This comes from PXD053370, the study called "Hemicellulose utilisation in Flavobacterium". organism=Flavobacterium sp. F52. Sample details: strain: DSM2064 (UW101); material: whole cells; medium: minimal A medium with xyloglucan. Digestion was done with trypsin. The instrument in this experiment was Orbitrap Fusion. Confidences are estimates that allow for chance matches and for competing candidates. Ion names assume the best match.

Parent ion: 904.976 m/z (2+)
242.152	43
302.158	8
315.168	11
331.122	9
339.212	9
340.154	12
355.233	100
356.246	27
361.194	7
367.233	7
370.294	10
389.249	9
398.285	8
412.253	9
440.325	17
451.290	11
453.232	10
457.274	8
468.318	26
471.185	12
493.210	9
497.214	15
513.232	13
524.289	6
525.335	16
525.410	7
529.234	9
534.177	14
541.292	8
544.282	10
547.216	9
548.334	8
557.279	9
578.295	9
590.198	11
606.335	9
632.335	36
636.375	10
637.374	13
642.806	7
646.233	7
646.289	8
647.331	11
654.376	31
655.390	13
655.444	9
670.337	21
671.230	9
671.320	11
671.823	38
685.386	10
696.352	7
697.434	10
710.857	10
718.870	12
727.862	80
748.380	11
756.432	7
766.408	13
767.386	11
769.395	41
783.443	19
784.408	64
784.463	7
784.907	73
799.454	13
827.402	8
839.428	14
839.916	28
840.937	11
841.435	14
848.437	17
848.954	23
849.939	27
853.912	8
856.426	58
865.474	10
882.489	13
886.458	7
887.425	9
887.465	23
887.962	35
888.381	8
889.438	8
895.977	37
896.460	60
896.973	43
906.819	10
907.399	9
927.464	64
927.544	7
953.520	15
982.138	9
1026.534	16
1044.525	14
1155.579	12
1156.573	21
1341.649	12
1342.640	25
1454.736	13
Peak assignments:
389.249,y3 +ITR
632.335,y5 +NE
769.395,y6 +H
856.426,y7 +S
927.464,y8 +A
1026.534,y9 +V
1155.579,y10 +E
578.295,y10 2+
642.806,y11 2+ +E
1341.649,y12 +G
671.320,y12 2+
1454.736,y13 +L
727.862,y13 2+
784.408,y14 2+ +L
848.437,y15 2+ +Q
242.152,b2 +IQ
355.233,b3 +L
468.318,b4 +L
525.335,b5 +G
654.376,b6 +E
882.489,b8 +EV
953.520,b9 +A
710.857,b13 2+
767.386,b14 2+ +I
718.870,y13-H2O 2+
839.428,y15-H2O 2+
839.916,y15-NH3 2+
451.290,b4-NH3
636.375,b6-H2O
766.408,b7-NH3
865.474,b8-NH3
440.325,a4
895.977,prec-H2O 2+
896.460,prec-NH3 2+
412.253,internal-QLLG
784.907,y14 2+ isotope
Best candidate: IQLLGEEVASHNEITR
Conf.: secure, 99%
Next best: nothing close
Modifications: none
Matched intensity: 56%
Bond coverage: 13 of 15
Observed mass: 1807.937 Da